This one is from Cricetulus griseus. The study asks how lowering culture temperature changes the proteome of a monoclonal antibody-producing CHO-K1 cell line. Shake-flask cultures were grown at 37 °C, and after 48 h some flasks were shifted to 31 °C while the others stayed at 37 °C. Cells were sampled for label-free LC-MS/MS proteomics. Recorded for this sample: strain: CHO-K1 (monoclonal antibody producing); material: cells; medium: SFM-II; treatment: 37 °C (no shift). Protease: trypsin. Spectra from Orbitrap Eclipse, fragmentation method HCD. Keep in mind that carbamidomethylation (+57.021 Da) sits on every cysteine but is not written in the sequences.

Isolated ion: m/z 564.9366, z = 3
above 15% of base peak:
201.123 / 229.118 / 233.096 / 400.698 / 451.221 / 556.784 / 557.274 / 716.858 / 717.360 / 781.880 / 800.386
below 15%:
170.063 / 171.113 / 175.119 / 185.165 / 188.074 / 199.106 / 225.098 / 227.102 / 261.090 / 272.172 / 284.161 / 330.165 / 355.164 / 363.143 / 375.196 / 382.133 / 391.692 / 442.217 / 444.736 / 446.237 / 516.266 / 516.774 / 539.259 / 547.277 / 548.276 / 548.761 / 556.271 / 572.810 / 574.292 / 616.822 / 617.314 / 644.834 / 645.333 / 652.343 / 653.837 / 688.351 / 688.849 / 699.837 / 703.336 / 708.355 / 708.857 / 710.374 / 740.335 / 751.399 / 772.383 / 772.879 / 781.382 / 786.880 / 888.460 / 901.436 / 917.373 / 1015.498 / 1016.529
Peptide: MEGSGSLGLEETGNRR
ID confidence: probable
Competing matches: none found
Modified residues: none
Calculated mass: 1691.7897 Da
Bond coverage: 7 of 15
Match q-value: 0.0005
Protein match: Nuclear inhibitor of protein phosphatase 1 (Ppp1r8, G3H203)
Protein positions: 238-253
Organism: Cricetulus griseus
Measured neutral mass: 1691.788 Da
Residues the ladder does not order: G5-S6, G8-R15
Assigned peaks:
  175.119 y1
  516.266 y9 2+
  572.810 y10 2+
  644.834 y12 2+
  688.351 y13 2+
  716.858 y14 2+
  781.382 y15 2+
  261.090 b2
  708.355 y14-NH3 2+
  772.383 y15-H2O 2+
  233.096 a2
  708.857 y14-NH3 2+ isotope